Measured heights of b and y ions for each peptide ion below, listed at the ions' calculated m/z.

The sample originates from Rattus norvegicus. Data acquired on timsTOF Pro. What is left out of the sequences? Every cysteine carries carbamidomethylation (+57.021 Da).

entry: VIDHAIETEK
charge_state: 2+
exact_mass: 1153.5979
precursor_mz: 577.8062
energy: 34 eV
m_z: [465.246,619.330,649.367,778.409,827.426,942.453]
h: [42,53,100,34,67,66]
annotation: ["b4","y5","b6","b7","y7","y8"]

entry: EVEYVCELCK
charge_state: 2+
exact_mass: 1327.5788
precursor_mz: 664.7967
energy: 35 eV
m_z: [307.143,549.270,620.293,709.301,808.369,909.366,971.432,1100.475]
h: [87,100,63,58,62,59,87,25]
annotation: ["y2","y4","b5","y5","y6","b7","y7","y8"]

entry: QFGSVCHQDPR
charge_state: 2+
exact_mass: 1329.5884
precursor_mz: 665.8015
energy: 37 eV
m_z: [272.172,679.287,812.347,816.346,911.415,944.404,998.447,1055.469,1059.431]
h: [100,54,42,59,46,21,18,38,41]
annotation: ["y2","b6","y6","b7","y7","b8","y8","y9","b9"]

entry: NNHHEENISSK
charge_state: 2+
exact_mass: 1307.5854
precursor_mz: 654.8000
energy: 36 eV
m_z: [321.177,366.152,503.211,632.254,677.346,761.296,806.389,875.339,943.448,1075.455]
h: [85,65,12,66,17,78,29,100,56,68]
annotation: ["y3","b3","b4","b5","y6","b6","y7","b7","y8","b9"]